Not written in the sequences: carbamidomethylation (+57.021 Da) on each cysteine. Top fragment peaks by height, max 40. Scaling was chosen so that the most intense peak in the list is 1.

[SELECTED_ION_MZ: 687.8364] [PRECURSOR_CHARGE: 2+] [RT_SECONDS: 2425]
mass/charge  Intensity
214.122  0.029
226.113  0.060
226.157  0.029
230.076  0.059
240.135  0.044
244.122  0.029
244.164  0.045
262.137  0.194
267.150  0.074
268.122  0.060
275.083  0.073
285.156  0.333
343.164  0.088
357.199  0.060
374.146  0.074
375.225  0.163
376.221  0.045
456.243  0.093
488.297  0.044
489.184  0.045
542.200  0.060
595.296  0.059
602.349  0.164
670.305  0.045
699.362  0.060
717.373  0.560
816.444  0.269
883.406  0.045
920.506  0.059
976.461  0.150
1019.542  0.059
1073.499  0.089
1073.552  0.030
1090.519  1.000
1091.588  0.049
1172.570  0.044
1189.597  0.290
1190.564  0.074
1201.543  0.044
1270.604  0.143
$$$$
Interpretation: NAVNCVDGGIIDK
Confidence: secure, 99%
PTMs: only the fixed ones; Formula: C56H95N17O21S; Precursor error: -1.9 ppm; Intensity explained: 74%; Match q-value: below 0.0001
Peak assignments: 262.137 is y2 | 375.225 is y3 | 602.349 is y6 | 717.373 is y7 | 816.444 is y8 | 976.461 is y9 | 1090.519 is y10 | 1189.597 is y11 | 595.296 is y11^2 | 285.156 is b3 | 699.362 is y7-H2O | 1073.499 is y10-NH3 | 1172.570 is y11-NH3 | 267.150 is b3-H2O | 542.200 is b5-NH3 | 230.076 is internal DGG | 374.146 is internal VNC

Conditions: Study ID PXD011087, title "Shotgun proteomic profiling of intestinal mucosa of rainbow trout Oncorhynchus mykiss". Species sampled: Oncorhynchus mykiss. Conditions of this sample: material: posterior intestinal mucosa; treatment: mock exposure (sterile tryptic soya broth); time: 3 days post exposure; extract: FASP tryptic digest. Proteins were subjected to digestion with trypsin. Spectra from TripleTOF 5600.